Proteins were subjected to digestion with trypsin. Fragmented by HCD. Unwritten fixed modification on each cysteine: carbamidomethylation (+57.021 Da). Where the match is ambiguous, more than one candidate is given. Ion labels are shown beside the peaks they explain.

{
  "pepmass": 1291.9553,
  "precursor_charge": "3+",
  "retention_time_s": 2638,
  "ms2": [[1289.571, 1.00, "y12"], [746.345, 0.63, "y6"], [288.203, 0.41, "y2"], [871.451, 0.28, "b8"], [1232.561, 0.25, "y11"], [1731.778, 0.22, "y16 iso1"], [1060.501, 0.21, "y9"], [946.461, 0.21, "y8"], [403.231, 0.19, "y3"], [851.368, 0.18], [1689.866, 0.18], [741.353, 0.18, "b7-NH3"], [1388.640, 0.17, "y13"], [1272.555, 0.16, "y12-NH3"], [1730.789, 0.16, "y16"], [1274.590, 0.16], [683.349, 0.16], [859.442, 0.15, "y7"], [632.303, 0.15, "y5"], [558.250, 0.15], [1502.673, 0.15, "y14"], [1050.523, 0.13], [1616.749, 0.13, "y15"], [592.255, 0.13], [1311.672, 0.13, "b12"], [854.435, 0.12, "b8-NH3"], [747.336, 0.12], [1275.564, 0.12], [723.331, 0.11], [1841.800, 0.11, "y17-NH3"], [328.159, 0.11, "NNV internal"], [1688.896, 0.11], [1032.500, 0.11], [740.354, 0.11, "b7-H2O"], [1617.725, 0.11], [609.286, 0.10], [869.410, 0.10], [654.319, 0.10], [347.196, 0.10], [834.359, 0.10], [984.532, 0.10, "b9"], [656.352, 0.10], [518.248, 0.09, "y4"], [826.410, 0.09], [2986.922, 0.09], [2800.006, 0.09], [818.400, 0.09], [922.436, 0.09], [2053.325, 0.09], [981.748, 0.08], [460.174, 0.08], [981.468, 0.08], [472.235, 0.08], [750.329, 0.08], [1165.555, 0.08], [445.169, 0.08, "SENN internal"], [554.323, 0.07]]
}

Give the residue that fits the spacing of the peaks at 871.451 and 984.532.
They sit 113.081 apart, and that matches leucine or isoleucine (L/I) (residue mass 113.084).

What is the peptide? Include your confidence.
#1 SLISENNIINNVIDESFLQNNNVGGDNSINNDDIR [0.99]